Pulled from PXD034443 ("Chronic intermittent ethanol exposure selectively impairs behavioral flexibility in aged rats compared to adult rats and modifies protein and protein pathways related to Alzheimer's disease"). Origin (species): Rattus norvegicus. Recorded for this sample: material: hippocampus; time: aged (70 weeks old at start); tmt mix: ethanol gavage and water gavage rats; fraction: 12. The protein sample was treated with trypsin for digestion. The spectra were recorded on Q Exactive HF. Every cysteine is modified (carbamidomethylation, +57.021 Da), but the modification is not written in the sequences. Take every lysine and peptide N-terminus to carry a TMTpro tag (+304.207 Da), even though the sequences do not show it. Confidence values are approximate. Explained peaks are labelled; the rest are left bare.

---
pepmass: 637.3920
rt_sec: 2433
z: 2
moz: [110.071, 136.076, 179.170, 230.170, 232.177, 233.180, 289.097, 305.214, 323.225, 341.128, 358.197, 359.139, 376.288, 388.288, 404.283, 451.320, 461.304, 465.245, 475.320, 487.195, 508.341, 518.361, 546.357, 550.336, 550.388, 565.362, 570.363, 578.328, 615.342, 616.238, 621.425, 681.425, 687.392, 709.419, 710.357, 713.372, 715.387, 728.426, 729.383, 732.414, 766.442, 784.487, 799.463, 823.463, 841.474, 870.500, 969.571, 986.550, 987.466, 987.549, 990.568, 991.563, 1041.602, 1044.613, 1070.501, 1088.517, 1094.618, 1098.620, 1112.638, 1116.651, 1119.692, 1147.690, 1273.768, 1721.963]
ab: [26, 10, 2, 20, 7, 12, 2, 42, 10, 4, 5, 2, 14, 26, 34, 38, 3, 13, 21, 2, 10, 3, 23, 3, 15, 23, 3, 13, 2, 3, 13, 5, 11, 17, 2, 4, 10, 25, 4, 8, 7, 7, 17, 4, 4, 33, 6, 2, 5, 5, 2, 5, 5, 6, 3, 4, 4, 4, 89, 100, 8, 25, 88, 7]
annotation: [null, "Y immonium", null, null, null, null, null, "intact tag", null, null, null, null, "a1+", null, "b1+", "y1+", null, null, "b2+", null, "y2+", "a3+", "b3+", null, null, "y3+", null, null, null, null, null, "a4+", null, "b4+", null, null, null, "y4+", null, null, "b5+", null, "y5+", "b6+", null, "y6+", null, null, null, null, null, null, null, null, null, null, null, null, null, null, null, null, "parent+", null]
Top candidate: VAAYGGK
Posterior probability: 0.99
Chemical formula: C46[13C]14H98N10[15N]4O15 | Calculated mass: 1272.7687 Da | Precursor error: +0.6 ppm | Share of listed intensity explained: 44% | Protein match: Heparan sulfate proteoglycan 2 (Hspg2, F1LTJ5)
Further peaks fit a co-eluting peptide: CIHKPTCQEYAVK, charge 4, m/z 637.36; its peaks: y2+ 550.39, b2+ 578.33, y3+ 621.43, b3+ 715.39, y4+ 784.49, b4+ 1147.69